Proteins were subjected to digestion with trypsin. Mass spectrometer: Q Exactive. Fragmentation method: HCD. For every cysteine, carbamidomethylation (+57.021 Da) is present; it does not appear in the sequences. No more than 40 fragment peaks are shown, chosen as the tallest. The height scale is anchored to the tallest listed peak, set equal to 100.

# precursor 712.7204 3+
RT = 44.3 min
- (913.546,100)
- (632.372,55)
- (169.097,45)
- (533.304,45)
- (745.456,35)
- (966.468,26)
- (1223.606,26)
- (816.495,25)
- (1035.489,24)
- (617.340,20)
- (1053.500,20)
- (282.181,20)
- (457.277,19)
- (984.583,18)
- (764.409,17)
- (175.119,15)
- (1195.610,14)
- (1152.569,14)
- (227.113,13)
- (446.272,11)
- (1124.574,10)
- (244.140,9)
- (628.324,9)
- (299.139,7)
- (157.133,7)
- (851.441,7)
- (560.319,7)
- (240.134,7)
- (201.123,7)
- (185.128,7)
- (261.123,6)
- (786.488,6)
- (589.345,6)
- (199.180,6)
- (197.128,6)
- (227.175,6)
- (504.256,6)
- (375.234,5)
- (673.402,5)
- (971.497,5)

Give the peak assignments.
- 175.119: y1 +R
- 375.234: y3 +SI
- 446.272: y4 +A
- 533.304: y5 +S
- 632.372: y6 +V
- 745.456: y7 +I
- 816.495: y8 +A
- 913.546: y9 +P
- 457.277: y9^2+
- 984.583: y10 +A
- 244.140: b2 +SR
- 504.256: b4 +PY
- 617.340: b5 +L
- 764.409: b6 +F
- 851.441: b7 +S
- 966.468: b8 +N(deam)
- 1053.500: b9 +S
- 1152.569: b10 +V
- 1223.606: b11 +A
- 227.113: b2-NH3
- 1035.489: b9-H2O
- 589.345: a5
- 1124.574: a10
- 1195.610: a11
- 157.133: internal AI-CO
- 169.097: internal AP
- 185.128: internal AI
- 201.123: internal SI
- 240.134: internal APA
- 261.123: internal PY
- 282.181: internal PAI

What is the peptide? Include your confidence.
SRPYLFSN(deam)SVAPAIVSASIR (0.99)